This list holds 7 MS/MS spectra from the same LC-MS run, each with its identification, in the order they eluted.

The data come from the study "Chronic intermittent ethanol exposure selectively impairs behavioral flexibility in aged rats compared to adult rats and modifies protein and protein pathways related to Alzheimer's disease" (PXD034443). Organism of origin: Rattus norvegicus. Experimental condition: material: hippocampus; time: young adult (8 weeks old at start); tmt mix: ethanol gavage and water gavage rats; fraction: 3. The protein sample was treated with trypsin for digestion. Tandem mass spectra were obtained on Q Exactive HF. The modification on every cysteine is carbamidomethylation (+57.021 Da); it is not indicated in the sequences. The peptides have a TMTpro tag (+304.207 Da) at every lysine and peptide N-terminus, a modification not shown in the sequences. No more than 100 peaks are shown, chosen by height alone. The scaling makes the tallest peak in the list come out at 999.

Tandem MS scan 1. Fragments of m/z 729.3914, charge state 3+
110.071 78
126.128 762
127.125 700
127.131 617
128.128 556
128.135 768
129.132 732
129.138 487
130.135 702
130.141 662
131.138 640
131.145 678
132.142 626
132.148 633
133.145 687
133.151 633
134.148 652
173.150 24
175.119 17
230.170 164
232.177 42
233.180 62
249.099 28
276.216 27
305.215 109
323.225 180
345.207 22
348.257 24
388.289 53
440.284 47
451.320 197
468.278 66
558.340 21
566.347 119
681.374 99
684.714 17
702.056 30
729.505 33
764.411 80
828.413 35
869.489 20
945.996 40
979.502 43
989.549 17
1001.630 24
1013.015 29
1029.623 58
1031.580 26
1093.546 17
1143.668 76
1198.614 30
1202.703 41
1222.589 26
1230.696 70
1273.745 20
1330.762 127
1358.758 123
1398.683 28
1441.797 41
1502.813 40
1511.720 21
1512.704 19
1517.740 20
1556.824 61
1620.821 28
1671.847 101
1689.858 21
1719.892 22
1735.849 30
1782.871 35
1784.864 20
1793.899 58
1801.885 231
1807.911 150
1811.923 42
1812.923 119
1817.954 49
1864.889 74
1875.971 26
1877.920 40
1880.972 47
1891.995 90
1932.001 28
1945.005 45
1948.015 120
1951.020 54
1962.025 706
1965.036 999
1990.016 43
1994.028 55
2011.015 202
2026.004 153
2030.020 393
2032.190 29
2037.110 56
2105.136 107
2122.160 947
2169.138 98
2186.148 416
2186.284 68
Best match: YKENSQM[Oxidation]DDK (90%)
Share of listed intensity explained: 67%; Bonds covered: 8 of 9; Source protein: Vacuolar protein sorting-associated protein 35 (Vps35, A0A8I6AI89)
Peak identities:
451.320: y1
566.347: y2
681.374: y3
828.413: y4
468.278: b1
1029.623: b3
1143.668: b4
1230.696: b5
1358.758: b6
1620.821: b8
1735.849: b9
764.411: y4-CH4SO
979.502: y6-CH4SO
1093.546: y7-CH4SO
1222.589: y8-CH4SO
1441.797: b7-CH4SO
1556.824: b8-CH4SO
1671.847: b9-CH4SO
440.284: a1
1001.630: a3
1202.703: a5
1330.762: a6
2186.148: parent
305.215: whole tag
126.128: reporter
127.125: reporter
127.131: reporter
128.128: reporter
128.135: reporter
129.132: reporter
129.138: reporter
130.135: reporter
130.141: reporter
131.138: reporter
131.145: reporter
132.142: reporter
132.148: reporter
133.145: reporter
133.151: reporter
134.148: reporter

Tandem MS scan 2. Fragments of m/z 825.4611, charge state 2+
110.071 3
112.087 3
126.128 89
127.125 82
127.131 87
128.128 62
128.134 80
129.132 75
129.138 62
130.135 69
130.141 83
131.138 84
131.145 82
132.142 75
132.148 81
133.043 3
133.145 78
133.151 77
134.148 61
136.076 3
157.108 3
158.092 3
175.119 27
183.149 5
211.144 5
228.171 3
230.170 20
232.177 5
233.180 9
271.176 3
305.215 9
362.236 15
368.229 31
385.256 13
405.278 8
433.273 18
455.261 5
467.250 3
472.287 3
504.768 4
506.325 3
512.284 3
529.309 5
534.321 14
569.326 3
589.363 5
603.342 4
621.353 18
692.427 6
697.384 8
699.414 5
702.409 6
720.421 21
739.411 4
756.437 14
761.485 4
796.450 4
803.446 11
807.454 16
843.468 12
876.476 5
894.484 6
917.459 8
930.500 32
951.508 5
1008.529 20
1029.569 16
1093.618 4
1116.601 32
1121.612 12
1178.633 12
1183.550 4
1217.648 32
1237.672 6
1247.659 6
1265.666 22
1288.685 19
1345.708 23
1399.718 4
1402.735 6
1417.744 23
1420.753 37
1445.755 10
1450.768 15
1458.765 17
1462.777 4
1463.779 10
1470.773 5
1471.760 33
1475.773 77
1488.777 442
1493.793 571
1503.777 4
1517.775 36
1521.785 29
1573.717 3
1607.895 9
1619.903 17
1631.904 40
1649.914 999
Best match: GATSVSSGGLGSPLR (90%)
Share of listed intensity explained: 64%; Bonds covered: 13 of 14; Source protein: MAP7 domain-containing protein 2 (Map7d2, D4A4L4)
Peak identities:
175.119: y1
385.256: y3
472.287: y4
529.309: y5
699.414: y7
756.437: y8
843.468: y9
930.500: y10
1029.569: y11
1116.601: y12
1217.648: y13
1288.685: y14
362.236: b1
433.273: b2
534.321: b3
621.353: b4
720.421: b5
807.454: b6
894.484: b7
951.508: b8
1008.529: b9
1121.612: b10
1178.633: b11
1265.666: b12
157.108: y1-H2O
158.092: y1-NH3
271.176: y2-NH3
368.229: y3-NH3
455.261: y4-NH3
512.284: y5-NH3
739.411: y8-NH3
603.342: b4-H2O
702.409: b5-H2O
876.476: b7-H2O
1247.659: b12-H2O
405.278: a2
506.325: a3
692.427: a5
1093.618: a10
1237.672: a12
1649.914: parent
112.087: Imm-R-NH3
305.215: whole tag
126.128: reporter
127.125: reporter
127.131: reporter
128.128: reporter
128.134: reporter
129.132: reporter
129.138: reporter
130.135: reporter
130.141: reporter
131.138: reporter
131.145: reporter
132.142: reporter
132.148: reporter
133.145: reporter
133.151: reporter
134.148: reporter

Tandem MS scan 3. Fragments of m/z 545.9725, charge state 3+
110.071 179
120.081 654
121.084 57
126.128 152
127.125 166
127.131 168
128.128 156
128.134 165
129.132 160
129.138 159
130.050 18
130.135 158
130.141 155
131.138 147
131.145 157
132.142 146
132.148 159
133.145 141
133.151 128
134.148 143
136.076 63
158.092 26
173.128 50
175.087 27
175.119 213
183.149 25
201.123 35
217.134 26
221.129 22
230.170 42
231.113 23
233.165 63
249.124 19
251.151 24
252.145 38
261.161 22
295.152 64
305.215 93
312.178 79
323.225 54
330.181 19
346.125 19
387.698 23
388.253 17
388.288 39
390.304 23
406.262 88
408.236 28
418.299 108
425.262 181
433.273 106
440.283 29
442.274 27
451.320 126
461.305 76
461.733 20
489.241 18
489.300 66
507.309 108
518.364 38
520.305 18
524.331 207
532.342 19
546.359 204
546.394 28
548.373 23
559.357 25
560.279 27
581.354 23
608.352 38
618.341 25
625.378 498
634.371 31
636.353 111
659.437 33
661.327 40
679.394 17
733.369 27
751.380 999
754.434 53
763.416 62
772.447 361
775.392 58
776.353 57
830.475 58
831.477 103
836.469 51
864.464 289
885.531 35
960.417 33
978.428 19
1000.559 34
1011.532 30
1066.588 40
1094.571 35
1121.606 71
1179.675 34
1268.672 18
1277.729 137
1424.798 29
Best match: TTEDLFTVIHR (99%)
Share of listed intensity explained: 77%; Bonds covered: 10 of 10
Peak identities:
175.119: y1
312.178: y2
425.262: y3
524.331: y4
625.378: y5
772.447: y6
885.531: y7
1000.559: y8
406.262: b1
507.309: b2
636.353: b3
751.380: b4
864.464: b5
1011.532: b6
158.092: y1-NH3
295.152: y2-NH3
408.236: y3-NH3
754.434: y6-H2O
489.300: b2-H2O
618.341: b3-H2O
733.369: b4-H2O
1094.571: b7-H2O
608.352: a3
836.469: a5
173.128: int(TV-CO)
201.123: int(TV)
221.129: int(FT-CO)
231.113: int(FT-H2O)
233.165: int(LF-CO)
249.124: int(FT)
251.151: int(IH)
261.161: int(LF)
346.125: int(TED)
110.071: Imm-H
120.081: Imm-F
305.215: whole tag
126.128: reporter
127.125: reporter
127.131: reporter
128.128: reporter
128.134: reporter
129.132: reporter
129.138: reporter
130.135: reporter
130.141: reporter
131.138: reporter
131.145: reporter
132.142: reporter
132.148: reporter
133.145: reporter
133.151: reporter
134.148: reporter
121.084: Imm-F isotope

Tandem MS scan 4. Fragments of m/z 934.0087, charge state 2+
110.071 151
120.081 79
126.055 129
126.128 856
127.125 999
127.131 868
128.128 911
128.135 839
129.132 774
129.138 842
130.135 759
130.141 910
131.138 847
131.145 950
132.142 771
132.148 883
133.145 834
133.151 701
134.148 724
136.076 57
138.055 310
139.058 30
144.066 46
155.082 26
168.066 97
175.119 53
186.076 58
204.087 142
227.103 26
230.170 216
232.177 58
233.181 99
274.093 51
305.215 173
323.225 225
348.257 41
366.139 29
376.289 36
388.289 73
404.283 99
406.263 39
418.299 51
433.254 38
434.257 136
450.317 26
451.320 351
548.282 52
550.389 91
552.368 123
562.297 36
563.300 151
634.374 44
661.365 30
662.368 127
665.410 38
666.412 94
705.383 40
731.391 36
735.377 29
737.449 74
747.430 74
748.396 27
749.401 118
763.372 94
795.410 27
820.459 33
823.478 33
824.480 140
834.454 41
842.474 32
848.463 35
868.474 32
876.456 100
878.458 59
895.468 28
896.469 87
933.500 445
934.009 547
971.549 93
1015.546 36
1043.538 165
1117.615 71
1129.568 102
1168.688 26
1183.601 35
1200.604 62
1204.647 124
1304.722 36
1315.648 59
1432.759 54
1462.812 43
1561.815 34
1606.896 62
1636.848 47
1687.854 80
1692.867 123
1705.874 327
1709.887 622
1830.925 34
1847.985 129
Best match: EEVSFFSANTK (99%)
Share of listed intensity explained: 75%; Bonds covered: 10 of 10; Source protein: Phosphoinositide phospholipase C (Plcl2, F1M324)
Peak identities:
451.320: y1
552.368: y2
666.412: y3
737.449: y4
824.480: y5
971.549: y6
1304.722: y9
434.257: b1
563.300: b2
662.368: b3
749.401: b4
896.469: b5
1043.538: b6
1315.648: b9
731.391: b4-H2O
878.458: b5-H2O
1183.601: b8-H2O
406.263: a1
634.374: a3
868.474: a5
1015.546: a6
934.009: parent++
120.081: Imm-F
305.215: whole tag
126.128: reporter
127.125: reporter
127.131: reporter
128.128: reporter
128.135: reporter
129.132: reporter
129.138: reporter
130.135: reporter
130.141: reporter
131.138: reporter
131.145: reporter
132.142: reporter
132.148: reporter
133.145: reporter
133.151: reporter
134.148: reporter

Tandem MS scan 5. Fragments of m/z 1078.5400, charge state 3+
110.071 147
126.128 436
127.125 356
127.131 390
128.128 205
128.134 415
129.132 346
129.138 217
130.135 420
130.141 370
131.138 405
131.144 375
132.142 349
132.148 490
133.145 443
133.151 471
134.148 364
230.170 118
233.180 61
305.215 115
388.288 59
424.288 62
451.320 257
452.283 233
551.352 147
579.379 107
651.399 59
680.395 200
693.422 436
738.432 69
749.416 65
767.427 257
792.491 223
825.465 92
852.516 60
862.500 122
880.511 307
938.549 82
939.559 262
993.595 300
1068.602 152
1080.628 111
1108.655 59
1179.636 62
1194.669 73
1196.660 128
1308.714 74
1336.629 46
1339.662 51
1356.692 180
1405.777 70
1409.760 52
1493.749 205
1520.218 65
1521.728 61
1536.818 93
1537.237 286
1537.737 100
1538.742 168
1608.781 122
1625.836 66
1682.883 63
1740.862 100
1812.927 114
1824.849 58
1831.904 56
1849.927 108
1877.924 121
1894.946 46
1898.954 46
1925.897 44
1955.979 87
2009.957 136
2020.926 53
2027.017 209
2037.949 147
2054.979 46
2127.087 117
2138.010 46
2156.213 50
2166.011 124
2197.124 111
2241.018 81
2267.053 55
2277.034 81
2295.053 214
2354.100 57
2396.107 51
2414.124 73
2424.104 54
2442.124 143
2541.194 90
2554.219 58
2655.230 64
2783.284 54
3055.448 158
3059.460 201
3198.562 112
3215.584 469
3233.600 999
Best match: FVESILSNNTTDDHCQEFVNQK (99%)
Share of listed intensity explained: 80%; Bonds covered: 20 of 21
Peak identities:
451.320: y1
579.379: y2
693.422: y3
792.491: y4
939.559: y5
1068.602: y6
1196.660: y7
1356.692: y8
1493.749: y9
1608.781: y10
1824.849: y12
1925.897: y13
2241.018: y16
2354.100: y17
2554.219: y19
452.283: b1
551.352: b2
680.395: b3
767.427: b4
880.511: b5
993.595: b6
1080.628: b7
1194.669: b8
1308.714: b9
1409.760: b10
1625.836: b12
1740.862: b13
1877.924: b14
2037.949: b15
2166.011: b16
2295.053: b17
2442.124: b18
2541.194: b19
2655.230: b20
2783.284: b21
1179.636: y7-NH3
1339.662: y8-NH3
749.416: b4-H2O
862.500: b5-H2O
2020.926: b15-NH3
2277.034: b17-H2O
2424.104: b18-H2O
424.288: a1
852.516: a5
1849.927: a14
2009.957: a15
2138.010: a16
2267.053: a17
2414.124: a18
3233.600: parent
110.071: Imm-H
305.215: whole tag
126.128: reporter
127.125: reporter
127.131: reporter
128.128: reporter
128.134: reporter
129.132: reporter
129.138: reporter
130.135: reporter
130.141: reporter
131.138: reporter
131.144: reporter
132.142: reporter
132.148: reporter
133.145: reporter
133.151: reporter
134.148: reporter

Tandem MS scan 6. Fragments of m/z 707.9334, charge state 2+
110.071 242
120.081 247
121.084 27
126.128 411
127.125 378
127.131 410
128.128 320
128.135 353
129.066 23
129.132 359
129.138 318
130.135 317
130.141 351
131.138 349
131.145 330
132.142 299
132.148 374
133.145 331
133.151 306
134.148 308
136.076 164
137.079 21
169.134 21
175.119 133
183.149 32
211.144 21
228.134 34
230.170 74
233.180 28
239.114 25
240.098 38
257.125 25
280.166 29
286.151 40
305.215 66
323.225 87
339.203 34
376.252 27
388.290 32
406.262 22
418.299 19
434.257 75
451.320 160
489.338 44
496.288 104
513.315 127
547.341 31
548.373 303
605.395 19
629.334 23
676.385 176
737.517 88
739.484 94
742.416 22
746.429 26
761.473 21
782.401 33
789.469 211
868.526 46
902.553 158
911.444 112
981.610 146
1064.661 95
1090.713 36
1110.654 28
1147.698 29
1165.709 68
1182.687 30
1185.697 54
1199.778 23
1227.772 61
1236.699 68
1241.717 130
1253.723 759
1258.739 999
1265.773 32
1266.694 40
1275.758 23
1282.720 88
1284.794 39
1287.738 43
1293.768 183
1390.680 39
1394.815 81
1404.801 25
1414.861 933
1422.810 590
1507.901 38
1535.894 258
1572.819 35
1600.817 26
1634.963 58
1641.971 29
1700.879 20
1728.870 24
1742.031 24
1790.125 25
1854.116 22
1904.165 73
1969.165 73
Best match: ELEIIPLQR (99%)
Share of listed intensity explained: 55%; Bonds covered: 6 of 8; Source protein: Inositol monophosphatase 1 (Impa1, P97697)
Peak identities:
175.119: y1
513.315: y4
739.484: y6
868.526: y7
981.610: y8
434.257: b1
547.341: b2
676.385: b3
789.469: b4
902.553: b5
286.151: y2-NH3
496.288: y4-NH3
406.262: a1
761.473: a4
1414.861: parent
305.215: whole tag
126.128: reporter
127.125: reporter
127.131: reporter
128.128: reporter
128.135: reporter
129.132: reporter
129.138: reporter
130.135: reporter
130.141: reporter
131.138: reporter
131.145: reporter
132.142: reporter
132.148: reporter
133.145: reporter
133.151: reporter
134.148: reporter

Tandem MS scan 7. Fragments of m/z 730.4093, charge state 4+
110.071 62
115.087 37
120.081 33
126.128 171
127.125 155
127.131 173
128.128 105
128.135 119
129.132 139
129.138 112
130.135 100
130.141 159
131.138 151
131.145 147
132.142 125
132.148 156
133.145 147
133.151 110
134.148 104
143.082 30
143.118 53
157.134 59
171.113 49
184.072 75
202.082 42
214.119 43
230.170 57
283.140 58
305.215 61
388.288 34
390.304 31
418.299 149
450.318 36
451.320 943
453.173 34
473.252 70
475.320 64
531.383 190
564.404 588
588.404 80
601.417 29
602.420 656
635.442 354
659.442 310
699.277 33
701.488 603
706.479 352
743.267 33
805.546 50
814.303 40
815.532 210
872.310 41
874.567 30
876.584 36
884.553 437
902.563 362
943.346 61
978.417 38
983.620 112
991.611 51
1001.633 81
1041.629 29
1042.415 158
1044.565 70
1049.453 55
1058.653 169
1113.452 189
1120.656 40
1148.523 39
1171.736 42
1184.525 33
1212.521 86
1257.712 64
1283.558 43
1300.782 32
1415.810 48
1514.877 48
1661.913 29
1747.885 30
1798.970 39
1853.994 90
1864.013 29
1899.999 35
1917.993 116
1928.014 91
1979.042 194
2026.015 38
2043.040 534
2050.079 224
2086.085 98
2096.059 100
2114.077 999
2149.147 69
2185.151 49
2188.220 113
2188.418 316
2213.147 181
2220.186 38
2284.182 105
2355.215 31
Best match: ILAVNSVGLEDVM[Oxidation]HEDAVAALK (99%)
Share of listed intensity explained: 84%; Bonds covered: 21 of 21; Source protein: Disks large homolog 4 (Dlg4, P31016)
Peak identities:
451.320: y1
564.404: y2
635.442: y3
706.479: y4
805.546: y5
876.584: y6
991.611: y7
1120.656: y8
1257.712: y9
1747.885: y13
1917.993: y15
418.299: b1
531.383: b2
602.420: b3
701.488: b4
815.532: b5
902.563: b6
1001.633: b7
1058.653: b8
1171.736: b9
1300.782: b10
1415.810: b11
1514.877: b12
1661.913: b13
1798.970: b14
1928.014: b15
2043.040: b16
2114.077: b17
2213.147: b18
2284.182: b19
2355.215: b20
1853.994: y15-CH4SO
2086.085: y17-H2O
884.553: b6-H2O
983.620: b7-H2O
1041.629: b8-NH3
1864.013: b15-CH4SO
1979.042: b16-CH4SO
2026.015: b16-NH3
2050.079: b17-CH4SO
2096.059: b17-H2O
2149.147: b18-CH4SO
2220.186: b19-CH4SO
390.304: a1
874.567: a6
2185.151: a18
115.087: int(AA-CO)
143.082: int(AA)
143.118: int(AV-CO)
171.113: int(AV)
184.072: int(NS-H2O)
202.082: int(NS)
214.119: int(VN)
453.173: int(HEDA)
110.071: Imm-H
305.215: whole tag
126.128: reporter
127.125: reporter
127.131: reporter
128.128: reporter
128.135: reporter
129.132: reporter
129.138: reporter
130.135: reporter
130.141: reporter
131.138: reporter
131.145: reporter
132.142: reporter
132.148: reporter
133.145: reporter
133.151: reporter
134.148: reporter